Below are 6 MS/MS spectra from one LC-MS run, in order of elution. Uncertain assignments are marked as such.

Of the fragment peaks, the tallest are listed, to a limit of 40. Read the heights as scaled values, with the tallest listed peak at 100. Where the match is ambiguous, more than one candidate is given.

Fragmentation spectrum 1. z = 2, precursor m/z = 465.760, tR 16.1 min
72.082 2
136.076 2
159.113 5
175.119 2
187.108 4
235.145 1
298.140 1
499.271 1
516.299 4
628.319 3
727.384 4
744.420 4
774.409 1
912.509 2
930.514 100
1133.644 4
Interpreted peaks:
| m/z | ion |
|---|---|
| 175.12 | y_1 |
| 516.30 | y_4 |
| 744.42 | y_6 |
| 187.11 | b_2 |
| 499.27 | y_4-NH3 |
| 628.32 | y_5-NH3 |
| 727.38 | y_6-NH3 |
| 159.11 | a_2 |
| 930.51 | prec |
| 72.08 | imm(V) |
Leading candidate: SVVERNAR, more likely than not, 80%; or something unlisted, less likely, 20%

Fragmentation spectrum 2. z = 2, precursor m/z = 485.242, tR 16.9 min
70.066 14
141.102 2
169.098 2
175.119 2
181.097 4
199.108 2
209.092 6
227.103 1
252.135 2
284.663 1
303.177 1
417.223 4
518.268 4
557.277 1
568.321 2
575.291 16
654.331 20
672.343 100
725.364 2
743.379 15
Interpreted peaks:
| m/z | ion |
|---|---|
| 175.12 | y_1 |
| 303.18 | y_2 |
| 417.22 | y_3 |
| 518.27 | y_4 |
| 575.29 | y_5 |
| 672.34 | y_6 |
| 743.38 | y_7 |
| 227.10 | b_2 |
| 557.28 | y_5-H2O |
| 654.33 | y_6-H2O |
| 725.36 | y_7-H2O |
| 209.09 | b_2-H2O |
| 199.11 | a_2 |
| 141.10 | int PA-CO |
| 169.10 | int PA |
| 70.07 | imm(P) |
Leading candidate: EPAPGTNQR, almost certain, 99%
Protein: COP9 signalosome complex subunit 7a (COPS7A, Q9UBW8)

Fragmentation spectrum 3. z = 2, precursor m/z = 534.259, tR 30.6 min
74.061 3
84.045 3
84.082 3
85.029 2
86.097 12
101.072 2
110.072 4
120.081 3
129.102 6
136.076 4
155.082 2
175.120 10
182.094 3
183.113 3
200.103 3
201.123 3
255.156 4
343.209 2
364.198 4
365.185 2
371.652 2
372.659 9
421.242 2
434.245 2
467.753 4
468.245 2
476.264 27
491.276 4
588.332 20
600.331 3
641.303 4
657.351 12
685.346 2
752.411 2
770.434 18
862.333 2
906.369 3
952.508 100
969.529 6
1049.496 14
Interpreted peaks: -
Leading candidate: unassigned

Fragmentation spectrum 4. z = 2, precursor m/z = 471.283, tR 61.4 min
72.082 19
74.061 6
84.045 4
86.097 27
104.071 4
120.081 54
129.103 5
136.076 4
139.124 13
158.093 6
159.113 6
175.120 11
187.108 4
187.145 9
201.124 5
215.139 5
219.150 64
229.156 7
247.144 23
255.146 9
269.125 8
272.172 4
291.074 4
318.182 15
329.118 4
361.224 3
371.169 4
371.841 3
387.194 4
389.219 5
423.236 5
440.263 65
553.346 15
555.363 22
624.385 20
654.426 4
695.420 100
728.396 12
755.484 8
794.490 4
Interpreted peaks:
| m/z | ion |
|---|---|
| 175.12 | y_1 |
| 272.17 | y_2 |
| 440.26 | y_4 |
| 624.39 | y_6 |
| 318.18 | b_3 |
| 158.09 | y_1-NH3 |
| 255.15 | y_2-NH3 |
| 423.24 | y_4-NH3 |
| 86.10 | imm(L/I) |
| 120.08 | imm(F) |
Leading candidate: GLFLAPAPR, about even, 45%; or GLFALPAPR, less likely, 20%; or something unlisted, less likely, 35%

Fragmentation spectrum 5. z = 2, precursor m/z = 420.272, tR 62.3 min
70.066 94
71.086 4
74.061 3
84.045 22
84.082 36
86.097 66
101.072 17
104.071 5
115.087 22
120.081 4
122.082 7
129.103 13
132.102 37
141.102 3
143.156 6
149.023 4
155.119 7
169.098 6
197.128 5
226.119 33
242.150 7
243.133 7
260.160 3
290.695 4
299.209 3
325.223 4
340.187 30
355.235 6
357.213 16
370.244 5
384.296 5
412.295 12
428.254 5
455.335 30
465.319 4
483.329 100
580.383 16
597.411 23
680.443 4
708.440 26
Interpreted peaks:
| m/z | ion |
|---|---|
| 132.10 | y_1 |
| 260.16 | y_2 |
| 357.21 | y_3 |
| 428.25 | y_4 |
| 299.21 | b_3 |
| 412.30 | b_4 |
| 483.33 | b_5 |
| 580.38 | b_6 |
| 290.70 | b_6^2 |
| 708.44 | b_7 |
| 242.15 | y_2-H2O |
| 243.13 | y_2-NH3 |
| 340.19 | y_3-NH3 |
| 465.32 | b_5-H2O |
| 384.30 | a_4 |
| 455.34 | a_5 |
| 680.44 | a_7 |
| 141.10 | int AP-CO |
| 169.10 | int AP |
| 226.12 | int PQ |
| 355.24 | int LGLA |
| 70.07 | imm(P) |
| 84.05 | imm(Q-NH3) |
| 84.08 | imm(K-NH3) |
| 86.10 | imm(L/I) |
| 101.07 | imm(Q) |
Leading candidate: KLGLAPQI, about even, 40%; or KLGIAPQI, about even, 40%; or something unlisted, less likely, 20%

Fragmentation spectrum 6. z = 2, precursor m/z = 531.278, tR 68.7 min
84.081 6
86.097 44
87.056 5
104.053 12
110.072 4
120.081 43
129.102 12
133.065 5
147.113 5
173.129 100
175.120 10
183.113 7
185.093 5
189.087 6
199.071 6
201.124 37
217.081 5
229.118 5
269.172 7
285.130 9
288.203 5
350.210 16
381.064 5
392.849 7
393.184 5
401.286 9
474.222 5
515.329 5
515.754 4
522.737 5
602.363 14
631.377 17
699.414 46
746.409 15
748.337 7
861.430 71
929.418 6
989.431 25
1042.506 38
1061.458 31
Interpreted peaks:
| m/z | ion |
|---|---|
| 288.20 | y_2 |
| 401.29 | y_3 |
| 631.38 | y_5 |
| 746.41 | y_6 |
| 861.43 | y_7 |
| 201.12 | b_2 |
| 183.11 | b_2-H2O |
| 173.13 | a_2 |
| 189.09 | int DT-CO |
| 199.07 | int DT-H2O |
| 217.08 | int DT |
| 229.12 | int LD |
| 86.10 | imm(L/I) |
Leading candidate: SLDDTELRL, highly likely, 85%; or something unlisted, less likely, 15%
Protein: Radical S-adenosyl methionine domain-containing protein 1, mitochondrial (RSAD1, Q9HA92)

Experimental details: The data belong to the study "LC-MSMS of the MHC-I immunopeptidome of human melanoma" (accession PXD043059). Taxon: Homo sapiens. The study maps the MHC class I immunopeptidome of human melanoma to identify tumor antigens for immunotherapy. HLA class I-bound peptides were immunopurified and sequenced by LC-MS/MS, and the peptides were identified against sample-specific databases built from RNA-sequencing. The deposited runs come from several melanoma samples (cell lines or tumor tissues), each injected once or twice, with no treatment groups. Conditions of this sample: extract: MHC class I immunoprecipitated peptides. Was there a digestion step? No, the peptides were measured without protease treatment. Which instrument? orbitrap.